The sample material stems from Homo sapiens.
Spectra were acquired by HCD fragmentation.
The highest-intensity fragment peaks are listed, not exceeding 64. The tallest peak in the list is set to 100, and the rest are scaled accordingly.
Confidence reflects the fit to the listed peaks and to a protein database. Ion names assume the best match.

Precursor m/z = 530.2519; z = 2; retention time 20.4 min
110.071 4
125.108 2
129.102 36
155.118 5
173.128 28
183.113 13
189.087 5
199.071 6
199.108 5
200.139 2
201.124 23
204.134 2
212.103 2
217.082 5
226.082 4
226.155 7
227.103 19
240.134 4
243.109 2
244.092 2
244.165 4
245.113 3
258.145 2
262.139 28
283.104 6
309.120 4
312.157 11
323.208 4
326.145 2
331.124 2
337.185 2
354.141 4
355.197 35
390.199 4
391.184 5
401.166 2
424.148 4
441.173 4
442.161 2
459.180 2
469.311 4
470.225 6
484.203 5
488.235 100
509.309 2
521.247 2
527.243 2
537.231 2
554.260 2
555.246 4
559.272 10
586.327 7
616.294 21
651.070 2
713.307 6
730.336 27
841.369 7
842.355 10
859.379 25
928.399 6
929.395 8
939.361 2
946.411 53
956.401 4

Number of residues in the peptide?
The peptide is 10 residues long.

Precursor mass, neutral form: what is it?
The value is 1058.489 Da, the product of (m/z − 1.00728) and 2.

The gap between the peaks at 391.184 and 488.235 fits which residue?
They sit 97.051 apart, and that matches proline (P) (residue mass 97.053).

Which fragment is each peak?
| m/z | ion |
|---|---|
| 173.128 | a2 |
| 183.113 | b2-H2O |
| 189.087 | int SE-CO |
| 199.071 | int SE-H2O |
| 199.108 | int PE-CO |
| 201.124 | b2 |
| 217.082 | int SE |
| 226.082 | int EN-H2O |
| 227.103 | int PE |
| 240.134 | int EK-H2O |
| 243.109 | int NGA |
| 244.092 | int EN |
| 245.113 | y2-NH3 |
| 258.145 | int EK |
| 262.139 | y2 |
| 312.157 | b3-H2O |
| 331.124 | int SEN |
| 337.185 | int PEK-H2O |
| 355.197 | int PEK |
| 391.184 | y3 |
| 470.225 | y4-H2O |
| 484.203 | b5-NH3 |
| 488.235 | y4 |
| 521.247 | prec-H2O²⁺ |
| 554.260 | b6-H2O |
| 555.246 | b6-NH3 |
| 559.272 | y5 |
| 616.294 | y6 |
| 713.307 | y7-NH3 |
| 730.336 | y7 |
| 841.369 | y8-H2O |
| 842.355 | y8-NH3 |
| 859.379 | y8 |
| 928.399 | y9-H2O |
| 946.411 | y9 |

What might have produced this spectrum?
#1 LSENGAPEKD [firm]